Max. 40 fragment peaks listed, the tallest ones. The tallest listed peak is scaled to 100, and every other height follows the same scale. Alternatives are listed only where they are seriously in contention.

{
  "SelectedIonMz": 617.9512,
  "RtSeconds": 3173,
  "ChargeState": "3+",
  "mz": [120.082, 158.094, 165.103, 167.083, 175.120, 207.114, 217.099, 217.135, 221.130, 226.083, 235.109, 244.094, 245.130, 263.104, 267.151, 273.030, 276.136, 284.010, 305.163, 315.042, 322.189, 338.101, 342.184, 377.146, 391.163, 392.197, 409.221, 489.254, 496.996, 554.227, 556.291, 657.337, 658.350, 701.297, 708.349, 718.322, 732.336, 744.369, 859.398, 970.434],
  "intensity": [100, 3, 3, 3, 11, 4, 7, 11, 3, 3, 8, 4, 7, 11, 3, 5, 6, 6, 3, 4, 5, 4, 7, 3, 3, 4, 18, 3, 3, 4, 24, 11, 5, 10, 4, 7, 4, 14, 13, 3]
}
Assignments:
mz,ion
120.08,immonium F
158.09,y_1-NH3
175.12,y_1
217.14,int PF-CO
235.11,a_2
244.09,int QN(deam)
245.13,int PF
263.10,b_2
276.14,int FQ
305.16,y_2-NH3
322.19,y_2
342.18,int PPF
377.15,b_3
391.16,int FQN(deam)
392.20,y_3-NH3
409.22,y_3
489.25,int PPFF
554.23,b_5-NH3
556.29,y_4
657.34,y_5
701.30,b_6-NH3
718.32,b_6
732.34,int PPFFQN(deam)
744.37,y_6
859.40,y_7
970.43,y_8-NH3
Peptide: FDNPPFFQN(deam)STFSFR, probability 99%
Elemental formula: C88H114N20O25 | Mass error: +2.9 ppm | Bond coverage: 10 of 14 | Organism: Homo sapiens | Observed mass: 1850.832 Da

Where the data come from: Sample species: Homo sapiens. The protease used was trypsin. Fragmented using HCD.